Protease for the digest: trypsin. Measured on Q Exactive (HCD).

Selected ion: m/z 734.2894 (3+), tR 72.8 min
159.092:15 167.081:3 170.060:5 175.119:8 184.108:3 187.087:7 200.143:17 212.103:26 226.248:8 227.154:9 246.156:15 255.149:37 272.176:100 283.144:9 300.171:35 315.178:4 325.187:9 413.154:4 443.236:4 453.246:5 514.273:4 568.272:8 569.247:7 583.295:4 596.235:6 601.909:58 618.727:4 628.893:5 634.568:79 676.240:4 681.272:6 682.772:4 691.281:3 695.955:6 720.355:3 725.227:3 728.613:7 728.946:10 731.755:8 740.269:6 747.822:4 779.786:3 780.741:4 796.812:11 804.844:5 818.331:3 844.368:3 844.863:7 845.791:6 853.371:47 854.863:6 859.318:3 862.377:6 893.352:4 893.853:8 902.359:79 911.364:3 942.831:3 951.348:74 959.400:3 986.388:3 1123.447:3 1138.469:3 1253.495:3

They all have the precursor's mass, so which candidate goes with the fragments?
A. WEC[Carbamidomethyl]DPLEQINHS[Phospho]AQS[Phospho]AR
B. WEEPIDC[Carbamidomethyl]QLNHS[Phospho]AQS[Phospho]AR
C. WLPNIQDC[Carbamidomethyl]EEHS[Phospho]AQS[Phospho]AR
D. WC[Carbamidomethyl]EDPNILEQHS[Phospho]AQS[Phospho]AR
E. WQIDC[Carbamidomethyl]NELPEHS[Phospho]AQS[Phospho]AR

WLPNIQDC[Carbamidomethyl]EEHS[Phospho]AQS[Phospho]AR, labeled C. Matched ions (b and y): 3 for A, 3 for B, 6 for C, 3 for D and 3 for E.

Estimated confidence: confident
Peaks accounted for:
m/z 159.092: imm W
m/z 175.119: y1
m/z 184.108: PN-CO internal
m/z 212.103: PN internal
m/z 246.156: y2
m/z 272.176: a2
m/z 300.171: b2
m/z 315.178: y3-H3PO4
m/z 325.187: LPN internal
m/z 413.154: y3
m/z 443.236: y4-H3PO4
m/z 453.246: PNIQ internal
m/z 514.273: y5-H3PO4
m/z 568.272: PNIQD internal
m/z 618.727: y10-H3PO4^2
m/z 634.568: y15^3
m/z 676.240: y11-H3PO4^2
m/z 681.272: y6-H3PO4
m/z 725.227: y11^2
m/z 728.613: parent-NH3^3
m/z 728.946: parent-NH3^3 isotope
m/z 740.269: y12-H3PO4^2
m/z 780.741: y12-NH3^2
m/z 796.812: y13-H3PO4^2
m/z 818.331: y7-H3PO4
m/z 902.359: y15-H3PO4^2
m/z 942.831: y15-NH3^2
m/z 951.348: y15^2